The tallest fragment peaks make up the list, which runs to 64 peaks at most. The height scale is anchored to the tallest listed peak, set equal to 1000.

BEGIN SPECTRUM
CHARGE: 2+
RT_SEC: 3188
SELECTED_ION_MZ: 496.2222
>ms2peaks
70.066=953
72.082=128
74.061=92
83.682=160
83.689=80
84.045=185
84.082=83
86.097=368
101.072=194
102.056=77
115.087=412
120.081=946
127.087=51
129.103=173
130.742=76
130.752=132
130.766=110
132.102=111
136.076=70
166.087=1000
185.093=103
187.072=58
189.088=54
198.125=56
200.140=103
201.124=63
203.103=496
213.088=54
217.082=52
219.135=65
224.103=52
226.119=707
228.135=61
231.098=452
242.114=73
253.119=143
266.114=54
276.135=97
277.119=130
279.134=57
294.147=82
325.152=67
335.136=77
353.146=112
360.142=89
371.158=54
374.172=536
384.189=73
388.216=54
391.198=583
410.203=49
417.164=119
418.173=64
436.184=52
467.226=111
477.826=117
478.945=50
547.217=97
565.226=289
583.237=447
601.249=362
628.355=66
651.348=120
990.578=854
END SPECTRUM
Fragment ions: 166.09 y(1); 294.15 y(2); 391.20 y(3); 231.10 b(2); 360.14 b(3); 417.16 b(4); 601.25 b(6); 276.14 y(2)-H2O; 277.12 y(2)-NH3; 374.17 y(3)-NH3; 213.09 b(2)-H2O; 583.24 b(6)-H2O; 74.06 a(1); 203.10 a(2); 185.09 internal PS; 187.07 internal EG; 198.13 internal PQ-CO; 224.10 internal GPS-H2O; 226.12 internal PQ; 242.11 internal GPS; 371.16 internal EGPS; 410.20 internal PSPQ; 70.07 imm P; 84.05 imm E-H2O; 101.07 imm Q; 102.06 imm E; 120.08 imm F
Peptide candidates:
1. TEEGPSPQF (firm)
Precursor error: +0.4 ppm | Source protein: Programmed cell death protein 2-like (PDCD2L, Q9BRP1) | Neutral mass: 990.430 Da | Order not fixed by the main ion series: T1-E2, P5-S6

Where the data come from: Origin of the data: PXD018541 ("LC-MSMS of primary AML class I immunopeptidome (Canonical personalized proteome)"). Source organism: Homo sapiens. The sample: material: xenograft tumor from NSG mouse; clinical group: acute myeloid leukemia; extract: MHC class I peptides. The workflow contained no protease digestion step. Instrument for these spectra: Q Exactive HF.